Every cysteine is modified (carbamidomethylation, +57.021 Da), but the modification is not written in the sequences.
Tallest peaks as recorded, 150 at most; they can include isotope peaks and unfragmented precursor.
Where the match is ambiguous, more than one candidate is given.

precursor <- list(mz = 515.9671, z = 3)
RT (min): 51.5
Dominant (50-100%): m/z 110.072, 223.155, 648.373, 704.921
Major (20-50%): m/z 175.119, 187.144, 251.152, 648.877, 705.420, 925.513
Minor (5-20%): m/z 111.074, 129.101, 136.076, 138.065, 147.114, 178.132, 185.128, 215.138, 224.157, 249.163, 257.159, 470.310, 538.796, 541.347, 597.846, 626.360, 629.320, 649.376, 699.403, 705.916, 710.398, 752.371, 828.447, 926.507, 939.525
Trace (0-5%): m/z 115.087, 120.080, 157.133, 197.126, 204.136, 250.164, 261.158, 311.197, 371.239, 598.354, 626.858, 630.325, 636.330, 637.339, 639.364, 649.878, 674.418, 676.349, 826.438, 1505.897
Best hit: HITLRPEGTAPVVR - 99%
Precursor mass error: +0.5 ppm
Matched intensity: 79%
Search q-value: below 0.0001
Protein: Histidine--tRNA ligase (hisS, Q04I50)
Location: 75-88
Ions assigned: 110.07: imm(H), 648.37: y12²⁺, 223.16: a2, 704.92: y13²⁺, 648.88: y12²⁺ iso1, 705.42: y13²⁺ iso1, 175.12: y1, 925.51: y9, 187.14: int. IT-CO, 251.15: b2, 649.38: y12²⁺ iso2, 699.40: y7, 705.92: y13²⁺ iso2, 215.14: int. IT, 224.16: a2 iso1, 597.85: y11²⁺, 541.35: y5, 538.80: b10²⁺, 470.31: y4, 257.16: y2-NH3, 111.07: imm(H) iso1, 828.45: y8, 371.24: int. TLR, 598.35: y11²⁺ iso1, 639.36: y12-H2O²⁺, 649.88: y12²⁺ iso3, 311.20: b5²⁺

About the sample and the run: The study's record names Streptococcus pneumoniae TIGR4 and Streptococcus pneumoniae D39. Experimental condition: strain: TIGR4; genotype: wild type; material: cell lysate; extract: size-exclusion fractions 4-5, >10 kDa, SDS-PAGE band. Proteins were subjected to digestion with trypsin. The peptides were measured on Q Exactive HF.